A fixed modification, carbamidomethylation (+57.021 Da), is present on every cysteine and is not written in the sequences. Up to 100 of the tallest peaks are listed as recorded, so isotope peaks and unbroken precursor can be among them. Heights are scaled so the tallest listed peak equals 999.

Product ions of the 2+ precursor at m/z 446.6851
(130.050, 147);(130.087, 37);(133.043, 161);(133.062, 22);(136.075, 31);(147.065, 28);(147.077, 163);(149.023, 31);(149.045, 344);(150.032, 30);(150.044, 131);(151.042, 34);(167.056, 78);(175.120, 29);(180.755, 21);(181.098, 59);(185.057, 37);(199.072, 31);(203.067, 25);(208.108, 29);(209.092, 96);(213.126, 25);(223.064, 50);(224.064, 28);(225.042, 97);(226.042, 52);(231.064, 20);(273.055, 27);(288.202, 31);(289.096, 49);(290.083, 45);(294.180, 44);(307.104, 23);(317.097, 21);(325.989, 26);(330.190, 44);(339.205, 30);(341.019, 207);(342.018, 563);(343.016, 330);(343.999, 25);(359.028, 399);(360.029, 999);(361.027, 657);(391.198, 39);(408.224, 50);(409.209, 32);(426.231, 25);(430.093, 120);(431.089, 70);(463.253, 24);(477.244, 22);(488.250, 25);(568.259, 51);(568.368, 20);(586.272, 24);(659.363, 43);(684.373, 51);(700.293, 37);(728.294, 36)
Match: QPISCCQ
Confidence: 60%
Observed mass: 891.356 Da
Fragment ions:
- y1-NH3, 130.05
- immonium C(cam), 133.04
- y1, 147.08
- b2-H2O, 208.11
- b2-NH3, 209.09
- y2-H2O, 289.10
- y2-NH3, 290.08
- y2, 307.10
- b3, 339.21
- b4-H2O, 408.22
- b4-NH3, 409.21
- b4, 426.23
- b5-H2O, 568.26
- b5, 586.27
- b6-H2O, 728.29

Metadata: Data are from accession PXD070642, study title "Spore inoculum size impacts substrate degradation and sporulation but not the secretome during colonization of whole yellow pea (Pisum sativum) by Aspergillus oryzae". Species in the dataset: Lathyrus oleraceus and Aspergillus oryzae RIB40. Sample details: material: aqueous extract of colonized pea; time: 7 days; medium: whole yellow pea (solid-state fermentation). Proteins were digested with trypsin. The instrument in this experiment was Orbitrap Exploris 480.